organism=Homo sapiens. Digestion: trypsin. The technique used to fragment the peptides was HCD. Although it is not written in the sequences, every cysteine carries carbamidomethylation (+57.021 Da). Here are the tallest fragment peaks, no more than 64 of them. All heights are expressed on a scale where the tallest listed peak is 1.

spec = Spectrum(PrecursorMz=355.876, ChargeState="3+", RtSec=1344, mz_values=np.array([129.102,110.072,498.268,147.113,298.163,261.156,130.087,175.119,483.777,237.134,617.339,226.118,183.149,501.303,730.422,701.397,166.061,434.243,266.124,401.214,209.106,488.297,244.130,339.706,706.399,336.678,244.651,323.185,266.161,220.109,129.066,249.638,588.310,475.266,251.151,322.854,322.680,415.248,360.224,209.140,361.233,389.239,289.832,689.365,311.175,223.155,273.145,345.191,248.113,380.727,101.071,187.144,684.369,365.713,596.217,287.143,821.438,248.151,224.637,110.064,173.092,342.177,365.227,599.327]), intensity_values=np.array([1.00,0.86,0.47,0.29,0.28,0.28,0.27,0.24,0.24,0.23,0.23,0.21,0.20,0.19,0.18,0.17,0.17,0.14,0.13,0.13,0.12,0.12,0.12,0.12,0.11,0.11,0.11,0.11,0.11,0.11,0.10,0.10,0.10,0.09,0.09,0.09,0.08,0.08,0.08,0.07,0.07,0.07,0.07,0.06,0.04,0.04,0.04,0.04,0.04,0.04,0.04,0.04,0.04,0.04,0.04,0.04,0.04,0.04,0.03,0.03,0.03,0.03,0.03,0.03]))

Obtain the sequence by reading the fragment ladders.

The precursor has m/z 355.876 and charge 3+, which gives a neutral mass of 1064.606 Da.

y series from the C-terminal end, starting value H2O + H+ (19.018):
y1 147.113: +128.095 = K
y2 261.156: +114.043 = N
y3 360.224: +99.068 = V
y5 588.310: +228.086 = a gap that may be M + P, or N + N (this step gives no order)
y6 701.397: +113.087 = L/I
Subtract the last y ion from the whole peptide (MH+): 364.22 = a stretch that the mass alone does not identify

The b ions, taken from the N-terminus, build up from a proton (1.007):
b2 237.134: +236.127 = a gap that may be H + V (this step gives no order)
b3 365.227: +128.093 = K
b? 706.399: +341.172 = a stretch that the mass alone does not identify
Step from the last b ion to MH+ less water: 341.20 = a stretch that the mass alone does not identify

Partial sequence: <gap 236.127>KL<gap 228.086>VNK. L = Leu or Ile.

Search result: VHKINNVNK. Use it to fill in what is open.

VH accounts for the 236.127 gap (calc. 236.127).
NN accounts for the 228.086 gap (calc. 228.086).
Calculated mass 1064.609 Da; observed 1064.606 Da.

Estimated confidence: firm, 99%
Peak identities: 110.064 [b2-H2O^2], 110.072 [immonium H], 129.102 [y1-H2O], 130.087 [y1-NH3], 147.113 [y1], 209.140 [a2], 237.134 [b2], 244.130 [y2-NH3], 261.156 [y2], 322.854 [y8^3], 342.177 [internal INN], 345.191 [b6-NH3^2], 360.224 [y3], 365.227 [b3], 415.248 [y7^2], 475.266 [y8-NH3^2], 483.777 [y8^2], 588.310 [y5], 684.369 [y6-NH3], 701.397 [y6], 706.399 [b6]